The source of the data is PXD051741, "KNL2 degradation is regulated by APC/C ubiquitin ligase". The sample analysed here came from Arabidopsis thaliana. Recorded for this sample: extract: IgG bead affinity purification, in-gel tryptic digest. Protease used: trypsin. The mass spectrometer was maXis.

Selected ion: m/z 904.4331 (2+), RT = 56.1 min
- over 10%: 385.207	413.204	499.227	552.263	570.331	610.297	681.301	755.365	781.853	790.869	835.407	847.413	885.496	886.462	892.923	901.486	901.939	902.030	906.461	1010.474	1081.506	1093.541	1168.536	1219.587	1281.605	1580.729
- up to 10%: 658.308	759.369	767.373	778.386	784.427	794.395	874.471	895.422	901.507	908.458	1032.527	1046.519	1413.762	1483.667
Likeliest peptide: NLPSDISASEIEEEFK (99%)
Formula: C78H122N18O31
Calculated monoisotopic mass: 1806.8523 Da
Precursor mass error: -0.4 ppm
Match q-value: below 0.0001
Neutral mass: 1806.852 Da
Residues whose order the peaks leave open: S4-D5, S9-E10, E13-K16
Matched peaks: 413.20 internal LPSD | 552.26 y4 | 681.30 y5 | 781.85 y14-H2O++ | 790.87 y14++ | 794.40 y6 | 847.41 y15++ | 895.42 parent-H2O++ | 1010.47 y8 | 1081.51 y9 | 1168.54 y10 | 1281.61 y11 | 1483.67 y13 | 1580.73 y14